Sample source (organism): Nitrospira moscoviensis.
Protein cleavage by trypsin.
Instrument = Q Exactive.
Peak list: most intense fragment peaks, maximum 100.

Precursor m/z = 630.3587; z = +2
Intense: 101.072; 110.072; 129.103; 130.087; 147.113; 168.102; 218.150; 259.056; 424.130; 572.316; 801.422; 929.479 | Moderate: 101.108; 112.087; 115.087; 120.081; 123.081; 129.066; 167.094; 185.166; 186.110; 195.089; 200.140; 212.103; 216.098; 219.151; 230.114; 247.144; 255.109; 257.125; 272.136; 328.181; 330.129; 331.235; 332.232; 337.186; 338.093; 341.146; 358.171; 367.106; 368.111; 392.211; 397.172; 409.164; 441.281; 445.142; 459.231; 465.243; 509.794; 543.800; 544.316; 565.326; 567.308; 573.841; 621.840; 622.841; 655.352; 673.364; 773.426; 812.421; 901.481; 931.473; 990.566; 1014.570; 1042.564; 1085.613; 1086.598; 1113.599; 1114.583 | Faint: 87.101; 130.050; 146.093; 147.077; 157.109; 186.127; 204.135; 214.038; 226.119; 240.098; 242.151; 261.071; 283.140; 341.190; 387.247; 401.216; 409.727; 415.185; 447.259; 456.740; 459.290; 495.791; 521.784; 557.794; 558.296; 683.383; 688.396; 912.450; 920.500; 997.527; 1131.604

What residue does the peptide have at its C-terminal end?
Residue: lysine (K).

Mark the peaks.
[(101.07, "immonium Q"), (101.11, "immonium K"), (112.09, "immonium R-NH3"), (129.10, "y1-H2O"), (130.09, "y1-NH3"), (147.11, "y1"), (200.14, "y2-H2O"), (218.15, "y2"), (219.15, "y2 M+1"), (328.18, "b7-H2O^2"), (331.24, "y3"), (337.19, "b7^2"), (358.17, "int. TQQ"), (392.21, "b8-H2O^2"), (401.22, "b8^2"), (441.28, "y4-H2O"), (459.23, "b5"), (459.29, "y4"), (465.24, "b9^2"), (521.78, "b10^2"), (544.32, "a6"), (572.32, "b6"), (621.84, "prec-NH3^2"), (655.35, "b7-H2O"), (673.36, "b7"), (688.40, "y6"), (773.43, "a8"), (801.42, "b8"), (901.48, "a9"), (912.45, "b9-NH3"), (929.48, "b9"), (1014.57, "a10"), (1042.56, "b10"), (1085.61, "a11"), (1113.60, "b11")]

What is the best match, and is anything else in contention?
RGGSTITQQLAK 99%

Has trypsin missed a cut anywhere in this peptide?
1, located after R1.